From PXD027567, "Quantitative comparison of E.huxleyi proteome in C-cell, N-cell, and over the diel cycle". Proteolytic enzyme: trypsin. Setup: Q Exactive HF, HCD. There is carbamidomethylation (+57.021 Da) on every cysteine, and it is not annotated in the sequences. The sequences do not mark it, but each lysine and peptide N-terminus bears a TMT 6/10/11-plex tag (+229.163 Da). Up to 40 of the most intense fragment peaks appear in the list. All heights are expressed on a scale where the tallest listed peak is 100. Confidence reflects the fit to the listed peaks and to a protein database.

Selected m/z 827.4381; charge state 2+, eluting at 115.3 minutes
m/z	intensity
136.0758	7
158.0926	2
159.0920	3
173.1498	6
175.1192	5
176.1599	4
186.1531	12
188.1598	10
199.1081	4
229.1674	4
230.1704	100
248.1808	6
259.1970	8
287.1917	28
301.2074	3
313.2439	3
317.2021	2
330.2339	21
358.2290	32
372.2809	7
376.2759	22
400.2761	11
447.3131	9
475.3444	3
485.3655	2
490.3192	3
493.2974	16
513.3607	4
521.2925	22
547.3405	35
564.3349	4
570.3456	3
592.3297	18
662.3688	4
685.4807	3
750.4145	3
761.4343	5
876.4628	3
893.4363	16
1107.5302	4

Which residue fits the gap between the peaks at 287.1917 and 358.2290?
Between the peaks lies a gap of 71.0373, matching alanine (A), for which the residue mass is 71.0371.

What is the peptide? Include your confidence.
GAYAWDVDGNK
Certainty: almost certain

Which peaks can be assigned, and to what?
376.2759 (y1 +K); 490.3192 (y2 +N); 547.3405 (y3 +G); 662.3688 (y4 +D); 761.4343 (y5 +V); 876.4628 (y6 +D); 287.1917 (b1 +G); 358.2290 (b2 +A); 521.2925 (b3 +Y); 592.3297 (b4 +A); 893.4363 (b6 +WD); 1107.5302 (b8 +VD); 259.1970 (a1); 330.2339 (a2); 493.2974 (a3); 564.3349 (a4); 136.0758 (imm Y); 159.0920 (imm W); 230.1704 (tag ion)

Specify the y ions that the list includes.
y1, y2, y3, y4, y5 and y6.

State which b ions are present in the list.
b1, b2, b3, b4, b6 and b8.

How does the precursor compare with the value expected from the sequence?
theoretical_mz=827.4355; error=+3.2 ppm.

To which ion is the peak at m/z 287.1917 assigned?
The m/z 287.1917 peak is b1, meaning the first residue (G), charge 1+.